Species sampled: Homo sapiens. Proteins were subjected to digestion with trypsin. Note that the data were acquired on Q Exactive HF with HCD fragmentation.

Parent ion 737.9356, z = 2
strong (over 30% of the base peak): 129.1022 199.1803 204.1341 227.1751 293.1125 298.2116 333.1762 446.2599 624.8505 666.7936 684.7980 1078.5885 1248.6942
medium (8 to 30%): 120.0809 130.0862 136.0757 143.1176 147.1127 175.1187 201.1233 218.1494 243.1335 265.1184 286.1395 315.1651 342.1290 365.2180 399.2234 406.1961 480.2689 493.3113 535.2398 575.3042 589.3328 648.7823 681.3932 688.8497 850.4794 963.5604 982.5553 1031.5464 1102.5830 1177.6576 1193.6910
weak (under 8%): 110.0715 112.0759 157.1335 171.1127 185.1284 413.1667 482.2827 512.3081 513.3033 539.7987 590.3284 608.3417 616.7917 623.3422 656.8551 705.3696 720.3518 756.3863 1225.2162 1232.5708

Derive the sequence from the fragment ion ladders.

For precursor m/z 737.9356 and charge 2+: neutral mass 1473.857 Da.

y ions in order from the C-terminus, measured from water plus a proton (19.018):
y1 147.1127: +128.0949 = K
y2 218.1494: +71.0367 = A
y3 365.2180: +147.0686 = F
y4 493.3113: +128.0933 = K
y5 608.3417: +115.0304 = D
y7 850.4794: +242.1377 = tentatively E + L/I, or K + N, order unknown
y8 963.5604: +113.0810 = L/I
y9 1078.5885: +115.0281 = D
y10 1177.6576: +99.0691 = V
y11 1248.6942: +71.0366 = A
Step from the last y ion to MH+: 226.17 = tentatively L/I + L/I

Starting from a proton (1.007), the b series reads from the N-terminus:
b2 227.1751: +226.1678 = tentatively L/I + L/I
b3 298.2116: +71.0365 = A
b5 512.3081: +214.0965 = tentatively D + V, order unknown
b 982.5553: +470.2472 = residues not identified by this step

Putting the steps together: [gap 226.1678]AVDL[gap 242.1377]DKFAK. This is not a full sequence. L = Leu or Ile.

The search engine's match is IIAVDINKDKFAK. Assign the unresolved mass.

Gap 226.1678 -> II (226.168)
Gap 242.1377 -> NK (242.138)
Peptide mass: 1473.856 Da (calculated).

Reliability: confident, 99%
Assigned peaks: {"120.0809": "immonium F", "129.1022": "y1-H2O", "130.0862": "y1-NH3", "143.1176": "internal-AV-CO", "147.1127": "y1", "157.1335": "internal-IA-CO", "171.1127": "internal-AV", "185.1284": "internal-IA", "199.1803": "a2", "201.1233": "y2-NH3", "218.1494": "y2", "227.1751": "b2", "286.1395": "internal-AVD", "298.2116": "b3", "365.2180": "y3", "399.2234": "internal-IAVD", "482.2827": "y8^2", "493.3113": "y4", "512.3081": "b5", "539.7987": "y9^2", "589.3328": "y10^2", "590.3284": "y5-H2O", "608.3417": "y5", "624.8505": "y11^2", "681.3932": "y12^2", "850.4794": "y7", "963.5604": "y8", "982.5553": "b9", "1078.5885": "y9", "1177.6576": "y10", "1248.6942": "y11"}